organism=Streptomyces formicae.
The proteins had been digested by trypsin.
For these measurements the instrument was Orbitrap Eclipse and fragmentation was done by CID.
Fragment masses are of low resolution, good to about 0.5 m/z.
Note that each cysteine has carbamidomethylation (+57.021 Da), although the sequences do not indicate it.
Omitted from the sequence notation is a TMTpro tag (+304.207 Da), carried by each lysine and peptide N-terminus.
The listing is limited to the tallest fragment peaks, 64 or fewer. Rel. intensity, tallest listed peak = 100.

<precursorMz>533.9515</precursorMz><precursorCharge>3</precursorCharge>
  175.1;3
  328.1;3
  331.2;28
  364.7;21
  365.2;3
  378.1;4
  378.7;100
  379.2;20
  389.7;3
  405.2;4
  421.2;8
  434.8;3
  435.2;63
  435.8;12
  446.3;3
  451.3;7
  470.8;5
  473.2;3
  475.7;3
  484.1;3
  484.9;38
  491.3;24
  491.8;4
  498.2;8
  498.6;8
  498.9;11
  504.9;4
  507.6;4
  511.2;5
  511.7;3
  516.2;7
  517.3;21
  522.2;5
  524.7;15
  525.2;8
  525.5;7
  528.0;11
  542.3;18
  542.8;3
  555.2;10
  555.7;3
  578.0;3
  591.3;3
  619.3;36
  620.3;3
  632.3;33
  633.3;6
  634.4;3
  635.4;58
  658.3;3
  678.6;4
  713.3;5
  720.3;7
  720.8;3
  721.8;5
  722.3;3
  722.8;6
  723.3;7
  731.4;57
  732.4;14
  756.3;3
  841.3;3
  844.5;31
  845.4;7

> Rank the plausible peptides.
GEGAHLVDADGVR (almost certain, 99%)

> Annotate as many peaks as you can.
mz,ion
175.1,y1
331.2,y3
378.7,b5^2
435.2,b6^2
446.3,y4
484.9,b7^2
491.3,b2 or y9^2
517.3,y5
528.0,prec-H2O^3
542.3,b8^2
555.2,y11^2
578.0,b9^2
619.3,b4
620.3,b4 13C
632.3,y6
633.3,y6 13C
635.4,b10^2
731.4,y7
732.4,y7 13C
756.3,b5
844.5,y8
845.4,y8 13C

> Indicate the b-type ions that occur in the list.
b4, b5, b6, b7, b8, b9 and b10.

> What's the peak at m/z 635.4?
What appears at m/z 635.4 is b10^2, namely the first 10 residues (GEGAHLVDAD), charge 2+.

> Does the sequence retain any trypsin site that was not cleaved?
No missed cleavages.

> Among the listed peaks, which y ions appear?
y1, y3, y4, y5, y6, y7, y8 and y11.